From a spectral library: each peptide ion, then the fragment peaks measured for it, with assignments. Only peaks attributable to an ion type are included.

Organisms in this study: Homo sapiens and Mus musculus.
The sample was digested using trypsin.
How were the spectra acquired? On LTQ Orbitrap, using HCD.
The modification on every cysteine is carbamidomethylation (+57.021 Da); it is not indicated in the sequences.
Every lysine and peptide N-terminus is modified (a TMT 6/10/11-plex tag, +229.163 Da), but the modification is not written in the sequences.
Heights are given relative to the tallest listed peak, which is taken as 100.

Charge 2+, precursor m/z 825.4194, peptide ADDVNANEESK
'158.092': 4 <int NA-CO>,
'186.087': 3 <int NA>,
'216.097': 3 <int NE-CO>,
'226.081': 2 <int NE-H2O>,
'230.169': 94 <whole tag>,
'231.060': 2 <int DD>,
'244.092': 3 <int NE>,
'273.212': 13 <a_1+>,
'301.207': 10 <b_1+>,
'373.135': 2 <int NEE>,
'376.275': 17 <y_1+>,
'416.234': 31 <b_2+>,
'463.307': 24 <y_2+>,
'513.250': 3 <b_3-H2O+>,
'531.261': 100 <b_3+>,
'574.340': 4 <y_3-H2O+>,
'592.350': 12 <y_3+>,
'602.332': 6 <a_4+>,
'630.328': 16 <b_4+>,
'703.381': 5 <y_4-H2O+>,
'716.376': 7 <a_5+>,
'721.391': 8 <y_4+>,
'744.371': 32 <b_5+>,
'787.413': 7 <a_6+>,
'815.407': 14 <b_6+>,
'818.406': 4 <y_5-NH3+>,
'835.435': 11 <y_5+>,
'901.456': 5 <a_7+>,
'906.471': 8 <y_6+>,
'912.424': 3 <b_7-NH3+>,
'929.451': 12 <b_7+>,
'1003.486': 3 <y_7-NH3+>,
'1020.515': 7 <y_7+>,
'1030.499': 4 <a_8+>,
'1058.494': 10 <b_8+>,
'1119.581': 9 <y_8+>,
'1159.536': 3 <a_9+>,
'1170.506': 2 <b_9-NH3+>,
'1187.532': 6 <b_9+>,
'1234.609': 4 <y_9+>,
'1274.560': 2 <b_10+>,
'1349.633': 3 <y_10+>
Confidence: 99%

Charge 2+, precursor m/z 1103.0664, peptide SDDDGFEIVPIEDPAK
'120.080': 2 <immonium F>,
'183.149': 7 <int PI-CO>,
'205.096': 2 <int GF>,
'211.143': 3 <int PI>,
'230.169': 35 <whole tag>,
'243.133': 1 <int EI>,
'277.117': 2 <int FE>,
'289.207': 3 <a_1+>,
'317.202': 4 <b_1+>,
'320.123': 1 <int DGF>,
'334.139': 2 <int GFE>,
'340.186': 3 <int PIE>,
'358.159': 1 <int IED>,
'376.275': 31 <y_1+>,
'432.229': 15 <b_2+>,
'447.313': 7 <y_2+>,
'449.165': 2 <int DGFE>,
'455.212': 6 <int PIED>,
'526.354': 3 <y_3-H2O+>,
'544.365': 100 <y_3+>,
'547.255': 25 <b_3+>,
'644.271': 2 <b_4-H2O+>,
'659.391': 5 <y_4+>,
'662.282': 45 <b_4+>,
'719.303': 15 <b_5+>,
'770.421': 1 <y_5-H2O+>,
'788.433': 4 <y_5+>,
'838.376': 26 <a_6+>,
'848.361': 2 <b_6-H2O+>,
'866.371': 26 <b_6+>,
'967.419': 24 <a_7+>,
'977.403': 6 <b_7-H2O+>,
'980.558': 1 <y_7-H2O+>,
'995.413': 86 <b_7+>,
'998.570': 17 <y_7+>,
'1080.503': 12 <a_8+>,
'1090.487': 3 <b_8-H2O+>,
'1097.638': 3 <y_8+>,
'1108.497': 33 <b_8+>,
'1179.572': 4 <a_9+>,
'1189.554': 2 <b_9-H2O+>,
'1207.566': 13 <b_9+>,
'1661.771': 1 <b_13+>
Confidence: 99%

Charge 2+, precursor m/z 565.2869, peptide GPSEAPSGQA
'145.061': 2 <int SG>,
'157.097': 9 <int PS-CO>,
'167.081': 4 <int PS-H2O>,
'185.092': 13 <int PS>,
'186.087': 7 <int GQ>,
'200.103': 10 <y_2-H2O+>,
'201.087': 19 <y_2-NH3+>,
'218.113': 3 <y_2+>,
'224.103': 7 <int PSG-H2O>,
'230.170': 10 <whole tag>,
'242.113': 3 <int PSG>,
'258.108': 6 <y_3-NH3+>,
'259.197': 2 <a_1+>,
'273.119': 3 <int SGQ>,
'287.191': 9 <b_1+>,
'345.140': 2 <y_4-NH3+>,
'370.172': 7 <int PSGQ>,
'384.244': 2 <b_2+>,
'441.209': 1 <y_5-H2O+>,
'442.193': 2 <y_5-NH3+>,
'443.281': 4 <a_3+>,
'453.266': 4 <b_3-H2O+>,
'459.219': 3 <y_5+>,
'471.276': 11 <b_3+>,
'572.323': 33 <a_4+>,
'582.308': 5 <b_4-H2O+>,
'600.318': 100 <b_4+>,
'643.360': 28 <a_5+>,
'653.344': 4 <b_5-H2O+>,
'671.355': 62 <b_5+>,
'768.407': 3 <b_6+>,
'827.444': 7 <a_7+>,
'837.429': 1 <b_7-H2O+>,
'855.439': 6 <b_7+>,
'884.466': 2 <a_8+>,
'894.450': 1 <b_8-H2O+>,
'912.460': 4 <b_8+>
Confidence: 99%

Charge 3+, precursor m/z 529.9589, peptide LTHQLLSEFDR
'110.071': 64 <immonium H>,
'120.081': 15 <immonium F>,
'158.092': 10 <y_1-NH3+>,
'173.128': 3 <int LS-CO>,
'175.119': 68 <y_1+>,
'183.112': 3 <int LS-H2O>,
'189.087': 4 <int SE-CO>,
'199.180': 5 <int LL-CO>,
'201.123': 5 <int LS>,
'214.154': 9 <int QL-CO>,
'217.081': 12 <int SE>,
'227.175': 3 <int LL>,
'230.170': 48 <whole tag>,
'242.149': 3 <int QL>,
'263.102': 6 <int FD>,
'266.124': 3 <int HQ>,
'273.119': 14 <y_2-NH3+>,
'290.145': 4 <y_2+>,
'291.184': 22 <b_3++>,
'312.155': 5 <int LSE-H2O>,
'315.259': 12 <a_1+>,
'330.166': 3 <int LSE>,
'343.254': 37 <b_1+>,
'355.213': 94 <b_4++>,
'364.150': 3 <int SEF>,
'403.241': 6 <b_5-NH3++>,
'411.755': 8 <b_5++>,
'416.307': 8 <a_2+>,
'420.187': 16 <y_3-NH3+>,
'426.291': 18 <b_2-H2O+>,
'437.214': 24 <y_3+>,
'444.302': 88 <b_2+>,
'524.285': 3 <precursor-NH3+++>,
'553.365': 33 <a_3+>,
'563.349': 11 <b_3-H2O+>,
'566.256': 11 <y_4+>,
'581.360': 100 <b_3+>,
'635.277': 4 <y_5-H2O+>,
'636.261': 3 <y_5-NH3+>,
'653.288': 76 <y_5+>,
'681.423': 3 <a_4+>,
'709.418': 11 <b_4+>,
'748.361': 6 <y_6-H2O+>,
'749.349': 3 <y_6-NH3+>,
'766.371': 77 <y_6+>,
'879.455': 43 <y_7+>,
'990.487': 12 <y_8-NH3+>,
'1007.513': 9 <y_8+>
Confidence: 99%

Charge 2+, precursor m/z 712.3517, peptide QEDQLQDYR
'112.087': 3 <immonium R-NH3>,
'136.075': 19 <immonium Y>,
'157.108': 1 <y_1-H2O+>,
'158.092': 9 <y_1-NH3+>,
'175.119': 28 <y_1+>,
'214.154': 1 <int QL-CO>,
'230.170': 22 <whole tag>,
'242.149': 2 <int QL>,
'244.092': 7 <int DQ>,
'251.102': 5 <int DY-CO>,
'279.097': 1 <int DY>,
'320.172': 2 <y_2-H2O+>,
'321.155': 14 <y_2-NH3+>,
'330.233': 8 <a_1+>,
'338.182': 100 <y_2+>,
'355.124': 5 <int EDQ-H2O>,
'357.176': 3 <int DQL>,
'358.229': 12 <b_1+>,
'373.135': 4 <int EDQ>,
'436.182': 2 <y_3-NH3+>,
'453.208': 3 <y_3+>,
'459.276': 4 <a_2+>,
'487.271': 8 <b_2+>,
'564.239': 2 <y_4-NH3+>,
'581.267': 2 <y_4+>,
'584.286': 1 <b_3-H2O+>,
'585.272': 2 <b_3-NH3+>,
'602.298': 42 <b_3+>,
'694.350': 2 <y_5+>,
'702.360': 7 <a_4+>,
'730.356': 26 <b_4+>,
'804.397': 3 <y_6-H2O+>,
'805.382': 4 <y_6-NH3+>,
'815.445': 5 <a_5+>,
'822.408': 14 <y_6+>,
'843.439': 8 <b_5+>,
'937.434': 4 <y_7+>,
'943.504': 1 <a_6+>,
'971.498': 3 <b_6+>,
'1066.477': 3 <y_8+>,
'1069.498': 2 <b_7-NH3+>,
'1086.524': 11 <b_7+>
Confidence: 99%